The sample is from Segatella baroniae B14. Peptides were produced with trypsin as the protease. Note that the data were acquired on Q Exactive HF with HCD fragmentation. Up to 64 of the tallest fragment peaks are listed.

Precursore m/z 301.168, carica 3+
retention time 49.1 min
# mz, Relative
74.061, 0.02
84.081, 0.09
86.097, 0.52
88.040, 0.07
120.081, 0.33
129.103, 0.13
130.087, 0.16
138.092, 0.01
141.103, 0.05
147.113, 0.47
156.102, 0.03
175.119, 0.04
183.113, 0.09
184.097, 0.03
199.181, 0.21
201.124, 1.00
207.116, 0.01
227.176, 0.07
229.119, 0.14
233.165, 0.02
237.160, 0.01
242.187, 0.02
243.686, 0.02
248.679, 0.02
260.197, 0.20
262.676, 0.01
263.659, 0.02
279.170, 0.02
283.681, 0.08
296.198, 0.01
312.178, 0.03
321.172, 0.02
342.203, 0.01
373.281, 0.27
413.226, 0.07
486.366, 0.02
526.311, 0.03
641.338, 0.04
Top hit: FLDLTHR - near certain
PTMs: none | Calculated monoisotopic mass: 900.4818 Da | Matched intensity: 28% | Backbone bonds with an ion: 5 of 6 | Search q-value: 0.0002 | Protein: Protein SamA (PBR_2245, D8DV60) | Taxon: Segatella baroniae | Precursor neutral mass: 900.482 Da
Matched peaks: 175.119 = y1, 312.178 = y2, 413.226 = y3, 207.116 = y3²⁺, 526.311 = y4, 263.659 = y4²⁺, 641.338 = y5, 321.172 = y5²⁺, 233.165 = a2, 342.203 = internal LDL, 74.061 = T immonium, 86.097 = L/I immonium, 88.040 = D immonium, 120.081 = F immonium